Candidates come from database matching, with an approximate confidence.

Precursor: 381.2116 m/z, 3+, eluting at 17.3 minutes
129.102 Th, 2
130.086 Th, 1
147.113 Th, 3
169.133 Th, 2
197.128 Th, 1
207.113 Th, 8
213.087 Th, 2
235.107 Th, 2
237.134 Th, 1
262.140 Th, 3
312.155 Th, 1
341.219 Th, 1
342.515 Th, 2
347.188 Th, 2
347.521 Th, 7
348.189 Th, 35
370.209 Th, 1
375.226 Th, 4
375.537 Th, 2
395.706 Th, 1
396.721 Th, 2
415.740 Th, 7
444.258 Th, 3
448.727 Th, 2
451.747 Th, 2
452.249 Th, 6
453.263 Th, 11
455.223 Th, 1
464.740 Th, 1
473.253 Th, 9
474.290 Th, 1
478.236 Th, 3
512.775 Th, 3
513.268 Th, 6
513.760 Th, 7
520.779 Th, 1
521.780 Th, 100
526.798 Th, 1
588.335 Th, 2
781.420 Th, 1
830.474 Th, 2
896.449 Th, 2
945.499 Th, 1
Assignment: VPDNKNVLDK
Match probability: 0.99
Other possibilities: n/a
Chemical formula: C49H84N14O17
Calculated mass: 1140.6139 Da
Mass error: -0.8 ppm
Matched intensity: 74%
Observed mass: 1140.613 Da
Peak assignments: y9 2+ (521.78) | y9 3+ (348.19) | y8 2+ (473.25) | y7 2+ (415.74) | y9-NH3 2+ (513.27) | y3 (375.23) | y1 (147.11) | y2 (262.14) | y9-H2O 2+ (512.78) | int. PD (213.09) | y1-H2O (129.10) | y5 (588.34) | y7 (830.47) | parent-NH3 3+ (375.54) | a2 (169.13) | y4 (474.29) | y8 (945.50) | b3 (312.16) | y8-NH3 2+ (464.74) | int. PDNK (455.22) | y1-NH3 (130.09) | b2 (197.13)

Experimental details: Fragmentation type: HCD. The sample consists of synthetic peptides.